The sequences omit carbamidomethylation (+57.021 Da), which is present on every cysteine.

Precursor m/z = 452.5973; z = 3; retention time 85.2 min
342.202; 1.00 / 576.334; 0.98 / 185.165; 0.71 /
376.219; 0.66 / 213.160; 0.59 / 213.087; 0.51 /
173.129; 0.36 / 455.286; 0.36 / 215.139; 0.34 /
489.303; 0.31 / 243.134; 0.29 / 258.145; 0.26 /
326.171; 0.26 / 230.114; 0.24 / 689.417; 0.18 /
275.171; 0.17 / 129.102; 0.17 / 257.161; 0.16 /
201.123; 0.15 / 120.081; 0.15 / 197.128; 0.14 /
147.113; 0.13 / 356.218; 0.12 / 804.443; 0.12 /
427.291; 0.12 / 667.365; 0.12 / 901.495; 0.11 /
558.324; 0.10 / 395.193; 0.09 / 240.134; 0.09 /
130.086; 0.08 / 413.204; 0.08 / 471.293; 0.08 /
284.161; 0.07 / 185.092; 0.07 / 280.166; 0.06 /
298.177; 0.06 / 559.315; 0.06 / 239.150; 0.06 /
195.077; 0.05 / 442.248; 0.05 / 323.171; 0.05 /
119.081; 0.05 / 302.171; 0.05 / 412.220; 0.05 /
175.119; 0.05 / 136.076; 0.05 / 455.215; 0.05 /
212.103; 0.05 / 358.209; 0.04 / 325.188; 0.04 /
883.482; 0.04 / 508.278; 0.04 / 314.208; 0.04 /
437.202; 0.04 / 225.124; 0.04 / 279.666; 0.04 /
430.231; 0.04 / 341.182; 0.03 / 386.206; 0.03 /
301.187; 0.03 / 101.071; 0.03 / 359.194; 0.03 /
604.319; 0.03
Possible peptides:
  VLELPDISLTQK (very strong)
Mods: none | Monoisotopic mass: 1354.7708 Da | Error: -0.5 ppm | Explained intensity: 90% | Bond coverage: 10 of 11 | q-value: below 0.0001 | Organism: Pisum sativum
Ion assignments: imm. Q = 101.071, y1-H2O = 129.102, y1-NH3 = 130.086, y1 = 147.113, internal IS-CO = 173.129, internal PD-CO = 185.092, a2 = 185.165, internal LT-H2O = 197.128, internal IS = 201.123, internal TQ-H2O = 212.103, internal PD = 213.087, b2 = 213.160, internal LT = 215.139, internal LE-H2O = 225.124, internal TQ = 230.114, internal LE = 243.134, y2-H2O = 257.161, y2-NH3 = 258.145, y2 = 275.171, y5-H2O²⁺ = 279.666, internal SLT-H2O = 284.161, internal SLT = 302.171, a3 = 314.208, internal LPD = 326.171, b3 = 342.202, internal LEL = 356.218, y3-H2O = 358.209, y3-NH3 = 359.194, y3 = 376.219, internal PDIS = 413.204, a4 = 427.291, internal SLTQ = 430.231, y8-H2O²⁺ = 442.248, internal ELPD = 455.215, b4 = 455.286, y4-H2O = 471.293, y4 = 489.303, y5-H2O = 558.324, y5 = 576.334, b6 = 667.365, y6 = 689.417, y7 = 804.443, y8-H2O = 883.482, y8 = 901.495

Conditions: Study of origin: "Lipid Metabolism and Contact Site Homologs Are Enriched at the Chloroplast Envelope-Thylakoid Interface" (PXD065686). Biological source: Lathyrus oleraceus. Sample details: material: chloroplast membrane fraction; extract: sucrose gradient membrane fraction, in-gel tryptic digest. Digest: trypsin. Recorded on Orbitrap Eclipse.